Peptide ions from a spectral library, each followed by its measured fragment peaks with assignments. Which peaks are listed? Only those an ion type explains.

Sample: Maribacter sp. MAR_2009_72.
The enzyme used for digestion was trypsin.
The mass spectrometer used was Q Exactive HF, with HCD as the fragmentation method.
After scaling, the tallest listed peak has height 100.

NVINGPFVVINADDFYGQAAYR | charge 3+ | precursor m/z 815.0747
665.336=100.00 = y6
828.399=80.71 = y7
186.124=56.35 = a2
1205.521=49.71 = y10
214.119=46.90 = b2
1390.604=44.07 = y12
975.467=40.94 = y8
1090.497=33.28 = y9
1276.563=25.83 = y11
175.119=24.02 = y1
824.435=23.83 = b8-NH3
841.455=22.23 = b8
480.258=21.55 = y4
922.510=20.36 = b9-H2O
338.182=19.23 = y2
940.524=19.15 = b9
327.203=18.88 = b3
228.135=17.26 = int. IN
1503.677=16.93 = y13
409.219=16.28 = y3
608.315=13.60 = y5
1602.748=12.08 = y14
186.088=10.74 = int. NA
416.139=10.00 = int. NADD
725.358=9.09 = b7-NH3
742.393=7.76 = b7
245.130=7.52 = int. PF
235.109=6.76 = int. AY
401.220=6.38 = int. GPFV
648.313=6.26 = y6-NH3
213.161=6.06 = int. VI
185.166=5.94 = int. VI-CO
Confidence: 99%

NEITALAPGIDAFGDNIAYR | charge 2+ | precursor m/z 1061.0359
1408.685=100.00 = y13
1479.723=28.17 = y14
1026.500=14.64 = y9
244.093=13.71 = b2
636.346=12.94 = y5
511.251=11.32 = b5-H2O
357.175=11.28 = b3
1592.806=9.89 = y15
529.261=7.71 = b5
1141.528=6.98 = y10
642.345=5.80 = b6
1311.634=5.76 = y12
1764.896=5.15 = y17
713.383=4.99 = b7
440.213=4.89 = b4-H2O
704.846=4.51 = y13++
1663.848=4.50 = y16
696.358=4.43 = b7-NH3
512.239=4.21 = b5-NH3
458.223=4.06 = b4
383.192=3.87 = int. PGID
808.395=3.73 = y7
625.320=3.55 = b6-NH3
286.176=3.51 = int. ITA
695.371=3.07 = b7-H2O
624.333=2.89 = b6-H2O
955.463=2.76 = y8
216.098=2.63 = a2
1391.670=2.61 = y13-NH3
409.219=2.53 = y3
268.165=2.44 = int. PGI
454.230=2.32 = int. PGIDA
1461.714=2.21 = y14-H2O
1390.675=2.12 = y13-H2O
614.349=1.88 = a6
1254.610=1.84 = y11
175.119=1.83 = y1
226.082=1.83 = b2-H2O
740.366=1.65 = y14++
215.139=1.49 = int. IT
339.163=1.42 = b3-H2O
441.202=1.26 = b4-NH3
Confidence: 99%

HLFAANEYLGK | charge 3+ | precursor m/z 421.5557
129.102=100.00 = y1-H2O
204.134=99.27 = y2
136.076=75.93 = imm Y
469.256=65.19 = b4
317.218=64.26 = y3
120.081=57.28 = imm F
110.071=53.71 = imm H
147.113=51.17 = y1
251.150=48.05 = b2
380.207=36.25 = b3-H2O
130.086=35.28 = y1-NH3
398.217=28.78 = b3
480.282=24.39 = y4
223.155=22.62 = a2
540.291=22.16 = b5
102.055=18.66 = imm E
186.123=16.81 = y2-H2O
407.156=10.36 = int. NEY
609.323=10.21 = y5
723.367=9.92 = y6
654.334=9.06 = b6
187.108=8.94 = y2-NH3
512.297=8.63 = a5
244.093=8.05 = int. NE
706.340=7.90 = y6-NH3
233.165=7.61 = int. LF-CO
261.160=7.54 = int. LF
383.190=6.62 = b7-H2O++
783.371=6.60 = b7
441.260=6.25 = a4
143.118=6.08 = int. LG-CO
591.313=5.94 = y5-H2O
171.112=5.75 = int. LG
Confidence: 99%

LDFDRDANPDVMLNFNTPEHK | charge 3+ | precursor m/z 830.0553
947.421=100.00 = b8
1159.501=81.23 = b10
986.468=75.27 = y8
213.087=59.08 = int. PD
510.267=54.88 = y4
1099.552=47.53 = y9
1258.570=46.61 = b11
580.253=46.31 = b10++
872.424=35.13 = y7
1230.595=33.72 = y10
1389.613=33.11 = b12
629.789=32.91 = b11++
725.356=25.95 = y6
284.172=20.93 = y2
969.443=18.65 = y8-NH3
312.155=16.47 = int. PDV
833.378=15.05 = b7
611.312=14.89 = y5
615.794=11.09 = y10++
1082.531=11.07 = y9-NH3
201.123=11.00 = a2
930.391=10.29 = b8-NH3
1213.575=9.91 = y10-NH3
266.160=9.82 = y2-H2O
1329.665=9.62 = y11
474.212=9.60 = b8++
Confidence: 99%